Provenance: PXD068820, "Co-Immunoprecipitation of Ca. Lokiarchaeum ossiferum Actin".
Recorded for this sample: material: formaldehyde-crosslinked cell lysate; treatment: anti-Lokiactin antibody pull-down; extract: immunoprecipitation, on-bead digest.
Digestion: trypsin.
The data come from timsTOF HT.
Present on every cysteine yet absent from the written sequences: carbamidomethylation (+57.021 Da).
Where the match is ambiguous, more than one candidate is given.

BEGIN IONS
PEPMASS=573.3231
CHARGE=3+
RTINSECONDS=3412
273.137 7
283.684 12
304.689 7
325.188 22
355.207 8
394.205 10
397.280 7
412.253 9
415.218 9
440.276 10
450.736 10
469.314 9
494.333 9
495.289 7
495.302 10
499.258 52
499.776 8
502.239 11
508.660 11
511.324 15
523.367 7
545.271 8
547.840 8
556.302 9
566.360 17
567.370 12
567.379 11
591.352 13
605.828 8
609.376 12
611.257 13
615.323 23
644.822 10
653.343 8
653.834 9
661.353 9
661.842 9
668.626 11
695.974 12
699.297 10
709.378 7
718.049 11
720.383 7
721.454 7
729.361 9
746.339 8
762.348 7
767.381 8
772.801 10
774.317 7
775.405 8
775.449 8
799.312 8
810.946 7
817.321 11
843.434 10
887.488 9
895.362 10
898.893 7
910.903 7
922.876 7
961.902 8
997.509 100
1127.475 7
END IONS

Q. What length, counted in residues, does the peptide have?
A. It has 16 residues.

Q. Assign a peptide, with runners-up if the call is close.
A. VALLNPLPGDIISHMK 99%

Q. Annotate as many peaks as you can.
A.
  415.218 y3 +HMK
  502.239 y4 +S
  615.323 y5 +I
  843.434 y7 +DI
  450.736 y8 2+ +G
  997.509 y9 +P
  499.258 y9 2+
  661.353 y12 2+ +NPL
  397.280 b4
  511.324 b5 +N
  721.454 b7 +PL
  709.378 y13-NH3 2+
  591.352 b6-NH3
  325.188 int(LNP)
  412.253 int(ALLN)

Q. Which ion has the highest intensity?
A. You are looking at y9 at m/z 997.509, which corresponds to the last 9 residues (PGDIISHMK), charge 1+.

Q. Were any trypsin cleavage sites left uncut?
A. Missed sites: 0.

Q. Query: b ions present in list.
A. b4, b5 and b7.